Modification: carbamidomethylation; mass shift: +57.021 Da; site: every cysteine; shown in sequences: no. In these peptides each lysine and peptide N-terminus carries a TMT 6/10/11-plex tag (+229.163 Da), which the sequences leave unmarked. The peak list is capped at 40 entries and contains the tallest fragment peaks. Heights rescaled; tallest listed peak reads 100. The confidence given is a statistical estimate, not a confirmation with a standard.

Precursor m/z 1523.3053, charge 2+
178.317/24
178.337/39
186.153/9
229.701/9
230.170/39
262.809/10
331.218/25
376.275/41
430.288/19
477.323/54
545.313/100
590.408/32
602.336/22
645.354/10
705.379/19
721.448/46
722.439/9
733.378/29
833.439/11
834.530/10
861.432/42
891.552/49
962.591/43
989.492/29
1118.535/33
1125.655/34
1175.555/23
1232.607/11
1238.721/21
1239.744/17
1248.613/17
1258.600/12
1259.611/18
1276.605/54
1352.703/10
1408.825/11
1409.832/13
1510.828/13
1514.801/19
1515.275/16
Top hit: TVDGMQQEGTPYTGILYAGIMLTK
Confidence: 0.99
Modifications: only the fixed ones
Elemental formula: C130[13C]8H223N29[15N]2O41S2
Precursor mass error: -0.3 ppm
Matched intensity: 79%
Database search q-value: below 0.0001
From protein: Trifunctional purine biosynthetic protein adenosine-3 (GART, P22102)
Position in protein: 258-281
Protein's organism: Homo sapiens
Order not shown by the fragments: P11-L16
Assignments: {"tag ion": 230.170, "b1": 331.218, "y1": 376.275, "b2": 430.288, "y2": 477.323, "b3": 545.313, "y3": 590.408, "b4": 602.336, "a5": 705.379, "y4": 721.448, "b5": 733.378, "a6": 833.439, "y5": 834.530, "b6": 861.432, "y6": 891.552, "y7": 962.591, "b7": 989.492, "b8": 1118.535, "y8": 1125.655, "b9": 1175.555, "a10": 1248.613, "b10-H2O": 1258.600, "b10-H2O isotope": 1259.611, "b10": 1276.605, "p-NH3^2+": 1514.801}

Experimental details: The sample analysed here came from Homo sapiens. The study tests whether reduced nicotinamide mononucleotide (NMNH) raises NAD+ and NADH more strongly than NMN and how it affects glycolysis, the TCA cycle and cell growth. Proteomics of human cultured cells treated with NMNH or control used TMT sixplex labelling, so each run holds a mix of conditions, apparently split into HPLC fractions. The sample: material: cultured cells. Protein digestion was performed with trypsin. Fragmentation by HCD; spectra measured on Orbitrap Fusion Lumos.